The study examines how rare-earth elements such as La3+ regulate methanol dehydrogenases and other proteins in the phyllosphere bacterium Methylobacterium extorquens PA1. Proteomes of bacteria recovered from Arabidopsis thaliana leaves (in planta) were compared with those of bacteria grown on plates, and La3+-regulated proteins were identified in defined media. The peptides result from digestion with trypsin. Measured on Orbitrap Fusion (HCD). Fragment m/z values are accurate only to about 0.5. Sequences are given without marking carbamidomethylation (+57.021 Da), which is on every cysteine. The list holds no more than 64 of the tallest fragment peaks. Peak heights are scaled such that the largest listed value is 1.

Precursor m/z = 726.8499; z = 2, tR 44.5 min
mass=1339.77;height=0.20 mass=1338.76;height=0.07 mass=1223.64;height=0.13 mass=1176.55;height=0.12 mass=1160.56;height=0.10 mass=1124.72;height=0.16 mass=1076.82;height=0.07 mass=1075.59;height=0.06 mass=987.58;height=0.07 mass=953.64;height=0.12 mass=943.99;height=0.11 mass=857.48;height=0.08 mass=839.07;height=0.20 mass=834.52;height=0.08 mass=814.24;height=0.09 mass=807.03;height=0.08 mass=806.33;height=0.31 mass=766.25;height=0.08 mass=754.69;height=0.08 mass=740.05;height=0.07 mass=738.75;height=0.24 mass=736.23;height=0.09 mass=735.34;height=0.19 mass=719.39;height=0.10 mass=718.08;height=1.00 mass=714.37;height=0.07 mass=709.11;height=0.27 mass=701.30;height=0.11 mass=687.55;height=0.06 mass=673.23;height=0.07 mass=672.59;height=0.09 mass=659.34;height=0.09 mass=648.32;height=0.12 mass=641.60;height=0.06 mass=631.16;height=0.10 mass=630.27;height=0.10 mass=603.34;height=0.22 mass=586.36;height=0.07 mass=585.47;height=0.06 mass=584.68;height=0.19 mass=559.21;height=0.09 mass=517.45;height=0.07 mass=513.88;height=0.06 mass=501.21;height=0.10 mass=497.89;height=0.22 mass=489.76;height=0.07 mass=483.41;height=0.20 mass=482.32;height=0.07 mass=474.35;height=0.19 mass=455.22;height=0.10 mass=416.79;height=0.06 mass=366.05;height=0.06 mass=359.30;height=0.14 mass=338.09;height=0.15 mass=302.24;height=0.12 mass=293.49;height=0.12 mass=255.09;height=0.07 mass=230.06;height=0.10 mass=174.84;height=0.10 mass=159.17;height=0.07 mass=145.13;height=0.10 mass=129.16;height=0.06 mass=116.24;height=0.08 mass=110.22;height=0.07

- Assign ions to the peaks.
    359.30 y3
  517.45 y5
  648.32 y6
  735.34 y7
  806.33 y8
  953.64 y9
  1124.72 y11
  1223.64 y12
  230.06 b2
  255.09 y2-NH3
  482.32 b5-H2O
  483.41 b5-NH3
  701.30 b7-NH3
  630.27 b6-NH3 or y6-H2O
  718.08 precursor-H2O^2
  736.23 y7 13C

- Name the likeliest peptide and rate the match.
  QTVGNFASMSASPR - 0.99

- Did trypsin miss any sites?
  Missed cleavages: none.

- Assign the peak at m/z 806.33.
  Ion: y8. m/z: 806.33. Corresponds to the last 8 residues (ASMSASPR), charge 1+.